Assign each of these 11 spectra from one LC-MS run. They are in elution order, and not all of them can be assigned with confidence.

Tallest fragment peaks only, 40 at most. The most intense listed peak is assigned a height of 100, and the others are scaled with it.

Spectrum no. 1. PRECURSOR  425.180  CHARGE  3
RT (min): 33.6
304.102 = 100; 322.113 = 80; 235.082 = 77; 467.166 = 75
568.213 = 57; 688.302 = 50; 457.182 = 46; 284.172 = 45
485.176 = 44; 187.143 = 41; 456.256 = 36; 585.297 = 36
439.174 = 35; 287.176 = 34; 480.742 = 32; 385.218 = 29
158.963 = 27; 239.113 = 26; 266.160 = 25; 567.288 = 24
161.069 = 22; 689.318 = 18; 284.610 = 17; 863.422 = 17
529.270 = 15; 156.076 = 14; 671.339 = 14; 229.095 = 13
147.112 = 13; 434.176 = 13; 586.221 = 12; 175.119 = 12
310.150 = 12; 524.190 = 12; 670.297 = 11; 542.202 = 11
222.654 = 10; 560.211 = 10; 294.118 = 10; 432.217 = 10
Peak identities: 304.10 = b3-H2O; 322.11 = b3; 235.08 = b2; 467.17 = b4-H2O; 568.21 = b5-H2O; 688.30 = y6; 457.18 = a4; 284.17 = y2; 485.18 = b4; 456.26 = y4; 585.30 = y5; 385.22 = y3; 239.11 = internal TH; 266.16 = y2-H2O; 567.29 = y5-H2O; 284.61 = b5-H2O(2+); 147.11 = y1; 586.22 = b5; 310.15 = internal ATH; 670.30 = y6-H2O; 294.12 = a3
Potential peptides:
1) HN(-17.03)SYTCEATHK 75%

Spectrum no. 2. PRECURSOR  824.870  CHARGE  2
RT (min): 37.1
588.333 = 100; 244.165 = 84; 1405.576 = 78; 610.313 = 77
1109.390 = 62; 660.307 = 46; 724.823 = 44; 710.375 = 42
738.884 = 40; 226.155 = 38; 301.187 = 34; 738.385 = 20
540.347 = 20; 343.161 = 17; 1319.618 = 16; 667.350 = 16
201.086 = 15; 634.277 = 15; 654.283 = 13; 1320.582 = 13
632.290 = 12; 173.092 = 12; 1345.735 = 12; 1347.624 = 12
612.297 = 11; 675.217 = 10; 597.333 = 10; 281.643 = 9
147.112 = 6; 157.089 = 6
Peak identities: 244.17 = y2; 1405.58 = b13; 1109.39 = b10; 660.31 = y12(2+); 724.82 = y13(2+); 226.16 = y2-H2O; 540.35 = y5; 1319.62 = y12; 201.09 = b2; 173.09 = a2; 147.11 = y1
Potential peptides:
1) AEEPSEEEADAPKPK plus a sodium ion in place of a proton (+21.982 Da), site not determined 40%

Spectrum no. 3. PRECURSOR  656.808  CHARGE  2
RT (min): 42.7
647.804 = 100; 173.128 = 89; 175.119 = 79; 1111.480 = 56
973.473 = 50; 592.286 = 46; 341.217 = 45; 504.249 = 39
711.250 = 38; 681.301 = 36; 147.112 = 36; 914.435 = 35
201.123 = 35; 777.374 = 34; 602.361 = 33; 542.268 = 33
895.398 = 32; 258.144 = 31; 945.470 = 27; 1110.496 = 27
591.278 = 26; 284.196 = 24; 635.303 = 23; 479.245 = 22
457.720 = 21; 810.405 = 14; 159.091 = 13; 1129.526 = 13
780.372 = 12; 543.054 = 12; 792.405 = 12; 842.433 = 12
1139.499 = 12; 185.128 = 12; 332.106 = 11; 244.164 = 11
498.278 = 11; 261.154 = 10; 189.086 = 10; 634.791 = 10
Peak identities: 173.13 = a2; 1111.48 = y11; 681.30 = y7; 147.11 = y1; 201.12 = b2; 895.40 = y9; 479.25 = y5; 780.37 = y8; 332.11 = internal SED
Potential peptides:
1) SLSEDVSDSGTSK isolated at M+1 90%
Formula: C51H86N14O26 | Matched intensity: 28% | Cleavages seen: 6 of 12 | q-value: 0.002 | Protein: Histone-lysine N-methyltransferase, H3 lysine-36 specific (Nsd1, A0A8I6AMN8)

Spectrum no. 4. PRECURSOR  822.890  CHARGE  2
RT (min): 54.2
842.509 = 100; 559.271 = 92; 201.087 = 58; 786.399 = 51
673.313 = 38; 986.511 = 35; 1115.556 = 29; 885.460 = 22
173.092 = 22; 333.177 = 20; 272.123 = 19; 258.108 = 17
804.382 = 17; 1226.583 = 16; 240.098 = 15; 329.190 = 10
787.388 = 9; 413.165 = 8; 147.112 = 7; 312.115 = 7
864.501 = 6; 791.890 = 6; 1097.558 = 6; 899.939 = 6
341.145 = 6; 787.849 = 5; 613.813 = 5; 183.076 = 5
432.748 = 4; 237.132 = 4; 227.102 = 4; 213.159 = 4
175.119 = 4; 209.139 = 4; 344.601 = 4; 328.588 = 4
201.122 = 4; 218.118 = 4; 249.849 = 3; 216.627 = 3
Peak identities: 559.27 = y5; 201.09 = b2; 786.40 = y7; 673.31 = y6; 986.51 = y9; 1115.56 = y10; 885.46 = y8; 173.09 = a2; 333.18 = y3; 272.12 = b3; 258.11 = internal EQ; 1226.58 = y11-NH3; 240.10 = internal EQ-H2O; 413.17 = internal PEGE; 147.11 = y1; 341.15 = internal NPE; 183.08 = b2-H2O; 227.10 = internal PE; 213.16 = internal VL; 201.12 = internal TV
Potential peptides:
1) AEAEQETVLNPEGEK isolated at M+1 99%
Formula: C68H110N18O29 | Matched intensity: 69% | Cleavages seen: 10 of 14 | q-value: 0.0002 | Protein: RNA binding motif protein 19 (Rbm19, A0ABK0LLW4)

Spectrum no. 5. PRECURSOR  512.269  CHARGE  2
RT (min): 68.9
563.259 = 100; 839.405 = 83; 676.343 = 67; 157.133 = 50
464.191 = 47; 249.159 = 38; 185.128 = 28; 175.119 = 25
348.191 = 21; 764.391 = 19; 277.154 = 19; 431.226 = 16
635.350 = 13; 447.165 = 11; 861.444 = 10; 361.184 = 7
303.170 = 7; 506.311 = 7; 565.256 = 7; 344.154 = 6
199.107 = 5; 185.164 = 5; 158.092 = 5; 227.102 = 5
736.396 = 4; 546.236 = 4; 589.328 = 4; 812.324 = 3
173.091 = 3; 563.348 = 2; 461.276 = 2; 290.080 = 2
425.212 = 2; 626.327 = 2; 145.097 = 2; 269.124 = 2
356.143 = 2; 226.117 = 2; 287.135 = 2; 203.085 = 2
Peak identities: 563.26 = y5; 839.41 = y7; 676.34 = y6; 157.13 = a2; 464.19 = y4; 249.16 = internal LY-CO; 185.13 = b2; 175.12 = y1; 348.19 = b3; 277.15 = internal LY; 447.17 = y4-NH3; 361.18 = y3; 344.15 = y3-NH3; 158.09 = y1-NH3; 546.24 = y5-NH3; 461.28 = b4; 290.08 = internal CGE; 287.14 = y2-NH3; 203.09 = internal VC
Potential peptides:
1) ALYLVCGER 99%
Formula: C45H74N12O13S | Matched intensity: 81% | Cleavages seen: 6 of 8 | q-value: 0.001 | Cleavage: one end was not made by the enzyme

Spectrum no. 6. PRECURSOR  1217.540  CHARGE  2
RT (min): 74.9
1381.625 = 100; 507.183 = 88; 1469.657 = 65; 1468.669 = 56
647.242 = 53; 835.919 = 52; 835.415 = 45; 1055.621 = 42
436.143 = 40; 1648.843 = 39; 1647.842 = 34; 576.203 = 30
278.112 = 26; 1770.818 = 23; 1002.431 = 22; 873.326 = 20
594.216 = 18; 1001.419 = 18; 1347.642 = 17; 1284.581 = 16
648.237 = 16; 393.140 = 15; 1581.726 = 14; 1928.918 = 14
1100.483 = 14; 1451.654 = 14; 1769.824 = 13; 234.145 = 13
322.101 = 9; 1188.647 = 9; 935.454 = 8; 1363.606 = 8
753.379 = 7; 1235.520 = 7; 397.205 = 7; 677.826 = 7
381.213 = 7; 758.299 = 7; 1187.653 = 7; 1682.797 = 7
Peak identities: 1381.63 = y12; 507.18 = b4; 1468.67 = y13; 647.24 = b6-H2O; 436.14 = b3; 576.20 = b5-H2O; 278.11 = internal YN; 1770.82 = y16 M+1; 594.22 = b5; 1284.58 = y11; 648.24 = b6-NH3; 1581.73 = y14; 1100.48 = y9; 1451.65 = y13-NH3; 1769.82 = y16; 234.15 = y2; 322.10 = b2; 1363.61 = y12-H2O; 753.38 = y6; 381.21 = y3; 1682.80 = y15
Potential peptides:
1) (+43.01)-DYNASASTISPPSSMEEDKFSK 90%
Formula: C102H156N26O41S | Matched intensity: 57% | Cleavages seen: 14 of 21 | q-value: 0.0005 | Protein: Microtubule-associated protein 1B (Map1b, P15205)

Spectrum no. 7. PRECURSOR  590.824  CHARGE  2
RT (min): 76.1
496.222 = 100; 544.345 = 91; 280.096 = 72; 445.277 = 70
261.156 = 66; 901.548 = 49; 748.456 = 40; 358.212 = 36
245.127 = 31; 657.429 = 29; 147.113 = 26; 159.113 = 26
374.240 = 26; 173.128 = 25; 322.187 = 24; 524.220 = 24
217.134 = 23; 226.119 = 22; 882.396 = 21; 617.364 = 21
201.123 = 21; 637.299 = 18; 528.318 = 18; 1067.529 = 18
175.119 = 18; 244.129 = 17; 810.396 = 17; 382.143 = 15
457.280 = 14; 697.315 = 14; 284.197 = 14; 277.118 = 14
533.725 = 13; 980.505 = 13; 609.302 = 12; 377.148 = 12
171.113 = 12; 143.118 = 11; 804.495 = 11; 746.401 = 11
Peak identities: no ion series assigned
Potential peptides: none found

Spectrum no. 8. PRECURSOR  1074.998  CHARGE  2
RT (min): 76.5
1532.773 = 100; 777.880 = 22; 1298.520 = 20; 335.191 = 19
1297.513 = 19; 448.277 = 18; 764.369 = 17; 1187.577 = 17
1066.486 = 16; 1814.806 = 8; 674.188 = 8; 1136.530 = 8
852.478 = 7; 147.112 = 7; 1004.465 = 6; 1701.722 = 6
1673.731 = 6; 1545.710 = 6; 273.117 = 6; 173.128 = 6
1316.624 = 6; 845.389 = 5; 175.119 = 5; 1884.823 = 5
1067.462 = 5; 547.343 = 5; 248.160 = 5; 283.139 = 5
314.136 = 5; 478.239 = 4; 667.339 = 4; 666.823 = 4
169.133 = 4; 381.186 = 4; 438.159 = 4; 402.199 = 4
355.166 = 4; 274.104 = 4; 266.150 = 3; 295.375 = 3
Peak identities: 1298.52 = b14 M+1; 335.19 = y3; 1297.51 = b14; 448.28 = y4; 764.37 = y15-H2O(2+); 1187.58 = y11; 1066.49 = parent-NH3(2+); 1814.81 = b19; 852.48 = y8; 147.11 = y1; 1701.72 = b18; 1673.73 = a18; 547.34 = y5; 248.16 = y2; 283.14 = b4-H2O; 274.10 = internal SAD
Potential peptides:
1) AASADSTTEGAPTDGFTVLSTK plus a sodium ion in place of a proton (+21.982 Da), site not determined 40%

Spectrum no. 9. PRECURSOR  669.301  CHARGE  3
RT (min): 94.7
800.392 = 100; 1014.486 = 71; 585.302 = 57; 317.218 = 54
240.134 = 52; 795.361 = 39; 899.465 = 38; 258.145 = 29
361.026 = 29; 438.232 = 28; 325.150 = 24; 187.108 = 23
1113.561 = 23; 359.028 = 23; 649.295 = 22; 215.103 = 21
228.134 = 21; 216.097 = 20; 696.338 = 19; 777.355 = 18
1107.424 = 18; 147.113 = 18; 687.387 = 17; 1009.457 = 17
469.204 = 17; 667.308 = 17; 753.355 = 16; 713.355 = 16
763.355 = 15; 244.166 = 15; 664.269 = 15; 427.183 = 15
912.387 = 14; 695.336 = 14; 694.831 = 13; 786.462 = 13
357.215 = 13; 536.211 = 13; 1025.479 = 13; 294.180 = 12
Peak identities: 800.39 = y7; 1014.49 = y9; 585.30 = y5; 795.36 = b9-H3PO4; 899.47 = y8; 438.23 = y4; 325.15 = b4-H2O; 187.11 = internal VS; 1113.56 = y10; 215.10 = internal VD; 228.13 = b3; 216.10 = internal SQ; 696.34 = y6-NH3; 1107.42 = b11; 147.11 = y1; 1009.46 = b11-H3PO4; 469.20 = b6-H3PO4; 667.31 = b8-H3PO4; 713.36 = y6; 294.18 = y2
Potential peptides:
1) LGGDGS(+79.97)PTQVDVSQFGSFK 90%
Formula: C84H129N22O33P | Matched intensity: 59% | Cleavages seen: 10 of 18 | Protein: Microtubule-associated protein 1B (Map1b, P15205)

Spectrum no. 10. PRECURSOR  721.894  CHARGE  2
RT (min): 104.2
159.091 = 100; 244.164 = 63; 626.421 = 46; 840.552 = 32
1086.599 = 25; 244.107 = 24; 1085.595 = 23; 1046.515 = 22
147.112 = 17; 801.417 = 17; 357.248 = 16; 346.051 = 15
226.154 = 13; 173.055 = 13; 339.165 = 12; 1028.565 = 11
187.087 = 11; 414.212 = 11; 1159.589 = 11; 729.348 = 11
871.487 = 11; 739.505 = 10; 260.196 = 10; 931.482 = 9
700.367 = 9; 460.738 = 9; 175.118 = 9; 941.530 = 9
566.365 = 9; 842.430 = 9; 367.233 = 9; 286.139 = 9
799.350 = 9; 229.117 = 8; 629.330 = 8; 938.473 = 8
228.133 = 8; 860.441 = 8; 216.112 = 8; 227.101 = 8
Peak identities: 159.09 = imm(W); 244.16 = y2; 1086.60 = y10 M+1; 1085.60 = y10; 147.11 = y1; 357.25 = y3; 226.15 = y2-H2O; 1028.57 = y9; 414.21 = b4
Potential peptides:
1) LGWGSGWDILLPK isolated at M+1 99%
Formula: C70H104N16O17 | Matched intensity: 42% | Cleavages seen: 5 of 12 | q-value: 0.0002 | Protein: POP1 homolog, ribonuclease P/MRP subunit (Pop1, D4AE75)

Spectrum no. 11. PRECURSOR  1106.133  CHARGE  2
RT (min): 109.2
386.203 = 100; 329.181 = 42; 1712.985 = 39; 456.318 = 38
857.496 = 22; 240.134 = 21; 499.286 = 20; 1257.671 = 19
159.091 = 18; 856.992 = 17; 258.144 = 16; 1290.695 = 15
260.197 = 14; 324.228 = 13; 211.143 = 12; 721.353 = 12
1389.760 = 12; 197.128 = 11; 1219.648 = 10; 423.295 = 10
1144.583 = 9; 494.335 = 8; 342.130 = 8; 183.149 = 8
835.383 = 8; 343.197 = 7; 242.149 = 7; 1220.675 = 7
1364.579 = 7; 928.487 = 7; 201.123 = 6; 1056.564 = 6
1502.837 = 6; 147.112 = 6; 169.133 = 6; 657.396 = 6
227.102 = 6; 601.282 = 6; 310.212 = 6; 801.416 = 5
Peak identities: 386.20 = b4; 329.18 = b3; 1712.99 = y15; 456.32 = y4; 857.50 = y15(2+) M+1; 240.13 = b2-H2O; 499.29 = b5; 856.99 = y15(2+); 258.14 = b2; 1290.70 = y11; 260.20 = y2; 324.23 = internal LPL; 211.14 = internal LP; 1389.76 = y12; 197.13 = internal PV; 1219.65 = y10; 423.30 = internal PLLV; 494.34 = internal PLLVA; 183.15 = internal LP-CO; 242.15 = internal LAG; 1502.84 = y13; 147.11 = y1; 169.13 = internal PV-CO; 657.40 = internal PLLVAY; 310.21 = internal IPV
Potential peptides:
1) (+43.01)-TLAGLPLLVAYKDDEIPVLK 90%
Formula: C103H171N23O30 | Matched intensity: 78% | Cleavages seen: 11 of 19 | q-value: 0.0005

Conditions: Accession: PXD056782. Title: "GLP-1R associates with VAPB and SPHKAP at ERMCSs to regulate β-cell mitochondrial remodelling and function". The origin of the sample is Rattus norvegicus. Sample conditions: material: beta cell line (insulinoma cells); extract: anti-FLAG co-immunoprecipitate, on-bead tryptic digest. The proteins were cleaved with trypsin. The instrument was Q Exactive, and the fragmentation method was HCD.